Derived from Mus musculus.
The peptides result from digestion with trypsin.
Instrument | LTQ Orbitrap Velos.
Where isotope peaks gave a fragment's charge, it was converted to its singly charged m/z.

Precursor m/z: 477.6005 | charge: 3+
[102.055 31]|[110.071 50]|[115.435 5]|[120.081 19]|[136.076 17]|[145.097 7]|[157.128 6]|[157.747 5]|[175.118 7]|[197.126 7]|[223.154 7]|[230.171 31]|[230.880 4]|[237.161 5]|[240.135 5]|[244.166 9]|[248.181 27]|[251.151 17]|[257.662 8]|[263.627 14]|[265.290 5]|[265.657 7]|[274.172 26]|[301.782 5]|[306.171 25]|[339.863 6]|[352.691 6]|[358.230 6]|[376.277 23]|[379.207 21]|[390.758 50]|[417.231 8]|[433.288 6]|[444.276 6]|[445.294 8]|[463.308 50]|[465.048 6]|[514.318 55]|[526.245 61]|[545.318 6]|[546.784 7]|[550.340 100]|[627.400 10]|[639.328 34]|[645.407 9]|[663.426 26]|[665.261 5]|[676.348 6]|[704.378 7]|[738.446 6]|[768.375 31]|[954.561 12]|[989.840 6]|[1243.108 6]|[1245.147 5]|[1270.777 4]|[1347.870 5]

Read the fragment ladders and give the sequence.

The precursor has m/z 477.6005 and charge 3+, which gives a neutral mass of 1429.780 Da.

y ions read from the C-terminal end; the starting point is water plus a proton (19.018):
y1 376.277: +357.259 = K(+229.16)
y2 463.308: +87.031 = S
y3 550.340: +87.032 = S
y4 663.426: +113.086 = L/I
The whole peptide (MH+) lies 767.36 above the last y ion, matching unidentified residues

b series, N-terminal residue first, counted from a proton (1.007):
b2 251.151: +250.144 = possibly H + L/I
b3 379.207: +128.056 = Q
b4 526.245: +147.038 = M(+15.99)
b5 639.328: +113.083 = L/I
b6 768.375: +129.047 = E

What the steps support is {250.144}QM[+15.9949]LELSSK[+229.1629]; they leave the rest open. Leu and Ile weigh the same, so both are written L.

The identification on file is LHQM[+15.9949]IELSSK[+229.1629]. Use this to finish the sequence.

250.144: LH, 250.143 by calculation
Whole peptide: calculated 1429.780 Da, measured 1429.780.

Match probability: 0.99
Assignments: 102.055 imm E; 110.071 imm H; 223.154 a2; 230.171 tag ion; 251.151 b2; 263.627 b4^2; 376.277 y1; 379.207 b3; 444.276 y6-18^2; 445.294 y2-18; 463.308 y2; 526.245 b4; 550.340 y3; 639.328 b5; 645.407 y4-18; 663.426 y4; 704.378 b6-64; 768.375 b6